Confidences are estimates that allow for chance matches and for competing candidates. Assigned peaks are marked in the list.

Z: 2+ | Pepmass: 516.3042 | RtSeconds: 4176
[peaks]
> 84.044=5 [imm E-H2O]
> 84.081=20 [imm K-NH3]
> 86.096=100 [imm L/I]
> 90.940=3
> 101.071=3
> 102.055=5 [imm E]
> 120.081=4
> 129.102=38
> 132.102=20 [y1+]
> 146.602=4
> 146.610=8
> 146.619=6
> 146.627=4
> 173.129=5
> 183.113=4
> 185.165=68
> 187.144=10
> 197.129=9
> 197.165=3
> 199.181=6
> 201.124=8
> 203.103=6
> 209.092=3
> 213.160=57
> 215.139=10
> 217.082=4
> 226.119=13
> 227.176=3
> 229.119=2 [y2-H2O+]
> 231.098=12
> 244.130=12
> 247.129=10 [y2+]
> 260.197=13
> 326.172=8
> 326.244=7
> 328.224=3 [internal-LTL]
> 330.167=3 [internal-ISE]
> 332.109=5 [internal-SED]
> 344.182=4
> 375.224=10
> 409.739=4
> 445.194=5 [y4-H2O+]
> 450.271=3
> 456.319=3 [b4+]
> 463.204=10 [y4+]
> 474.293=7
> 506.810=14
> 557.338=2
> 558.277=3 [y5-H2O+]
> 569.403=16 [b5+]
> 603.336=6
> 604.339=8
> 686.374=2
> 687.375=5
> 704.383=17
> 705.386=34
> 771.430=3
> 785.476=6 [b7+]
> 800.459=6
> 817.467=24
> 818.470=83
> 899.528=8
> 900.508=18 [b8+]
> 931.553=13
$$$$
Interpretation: KLTLISEDI
Assignment confidence: strong
Not ruled out: TLETLVKDL [very weak]
Modifications: none | Chemical formula: C46H82N10O16 | Monoisotopic mass: 1030.5910 Da | Share of listed intensity explained: 29% | Organism: Homo sapiens | Observed mass: 1030.594 Da | Residues the ladder does not order: K1-L4, S6-E7
Looks chimeric with: VLLTEVDKL (2+, m/z 515.31): b2+ (213.160); y2+ (260.197); b3+ (326.244); y3+ (375.224); y4+ (474.293); y5+ (603.336); y6+ (704.383); y7+ (817.467)

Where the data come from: Sample organism: Homo sapiens. The analysis was done without digesting the sample with a protease. Which instrument and fragmentation? Orbitrap Fusion and HCD.